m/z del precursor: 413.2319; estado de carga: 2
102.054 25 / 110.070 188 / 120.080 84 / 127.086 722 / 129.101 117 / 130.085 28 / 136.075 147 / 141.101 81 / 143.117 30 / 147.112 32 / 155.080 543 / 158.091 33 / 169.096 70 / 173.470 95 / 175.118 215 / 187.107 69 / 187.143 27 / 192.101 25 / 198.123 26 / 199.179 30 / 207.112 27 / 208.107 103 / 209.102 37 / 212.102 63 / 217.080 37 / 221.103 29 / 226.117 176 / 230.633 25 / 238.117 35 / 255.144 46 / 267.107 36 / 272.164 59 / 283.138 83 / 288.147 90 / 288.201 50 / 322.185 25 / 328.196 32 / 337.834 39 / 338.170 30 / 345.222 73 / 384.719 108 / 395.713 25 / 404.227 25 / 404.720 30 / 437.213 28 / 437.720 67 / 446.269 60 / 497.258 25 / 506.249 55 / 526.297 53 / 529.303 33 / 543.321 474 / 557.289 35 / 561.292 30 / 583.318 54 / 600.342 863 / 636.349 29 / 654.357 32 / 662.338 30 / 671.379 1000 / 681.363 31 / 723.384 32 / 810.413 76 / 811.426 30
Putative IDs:
  GPAGPTGLR (99%)
Formula: C35H60N12O11 | Explained intensity: 73% | Bond coverage: 8 of 8 | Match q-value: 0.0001 | Precursor neutral mass: 824.449 Da | Order taken from the database: none
What each peak is: 127.086 (a2); 141.101 (internal PA-CO); 155.080 (b2); 158.091 (y1-NH3); 169.096 (internal PA); 175.118 (y1); 198.123 (a3); 208.107 (b3-H2O); 226.117 (b3); 255.144 (a4); 272.164 (y5^2); 283.138 (b4); 288.201 (y2); 328.196 (y3-NH3); 345.222 (y3); 384.719 (y8^2); 404.227 (p-H2O^2); 404.720 (p-NH3^2); 446.269 (y4); 526.297 (y5-NH3); 543.321 (y5); 583.318 (y6-NH3); 600.342 (y6); 654.357 (y7-NH3); 671.379 (y7)

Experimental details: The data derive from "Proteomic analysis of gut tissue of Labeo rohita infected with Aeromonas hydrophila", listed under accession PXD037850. Organism: Labeo rohita. Experimental condition: material: intestine tissue; treatment: vehicle (PBS injection); time: 48 hours post infection. enzyme=trypsin. Instrument and fragmentation method: Orbitrap Fusion, HCD.